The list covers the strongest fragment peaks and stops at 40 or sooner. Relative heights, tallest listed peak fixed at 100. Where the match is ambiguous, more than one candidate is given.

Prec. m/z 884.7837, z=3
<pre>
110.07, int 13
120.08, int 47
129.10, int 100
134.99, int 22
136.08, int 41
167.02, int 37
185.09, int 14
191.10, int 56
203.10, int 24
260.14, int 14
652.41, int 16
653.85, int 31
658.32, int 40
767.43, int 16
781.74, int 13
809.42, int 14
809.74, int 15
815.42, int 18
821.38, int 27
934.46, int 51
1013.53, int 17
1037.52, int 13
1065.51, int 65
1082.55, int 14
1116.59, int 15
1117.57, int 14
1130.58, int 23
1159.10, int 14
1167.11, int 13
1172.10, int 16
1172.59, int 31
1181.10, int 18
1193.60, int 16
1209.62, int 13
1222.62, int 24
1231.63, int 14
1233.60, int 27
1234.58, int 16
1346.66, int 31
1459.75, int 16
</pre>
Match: GRDLTDYLMKILTERGYSFTTTA
Chance of being right: 0.99
Modifications: none | Formula: C117H186N30O38S | Error: +1.0 ppm | Matched intensity: 62% | Bond coverage: 10 of 22 | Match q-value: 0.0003 | Observed mass: 2651.329 Da
Annotated peaks:
m/z 191.10: y2
m/z 1346.66: y12
m/z 1459.75: y13
m/z 658.32: b6
m/z 821.38: b7
m/z 934.46: b8
m/z 1065.51: b9
m/z 1193.60: b10
m/z 653.85: b11++
m/z 1013.53: b17++
m/z 1130.58: b19++
m/z 1181.10: b20++
m/z 1231.63: b21++
m/z 1172.10: b20-H2O++
m/z 1172.59: b20-NH3++
m/z 1222.62: b21-H2O++
m/z 1037.52: a9
m/z 185.09: internal TT-H2O
m/z 203.10: internal TT
m/z 260.14: internal MK
m/z 120.08: immonium F
m/z 136.08: immonium Y

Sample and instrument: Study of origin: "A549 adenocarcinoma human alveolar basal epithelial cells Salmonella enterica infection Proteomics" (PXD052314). Organisms in this study: Escherichia coli and Homo sapiens. Recorded for this sample: strain: A549; material: cells. A protease was not used on the sample before the peptides were measured. The measurements used Orbitrap Exploris 480 as the mass spectrometer and HCD for fragmentation.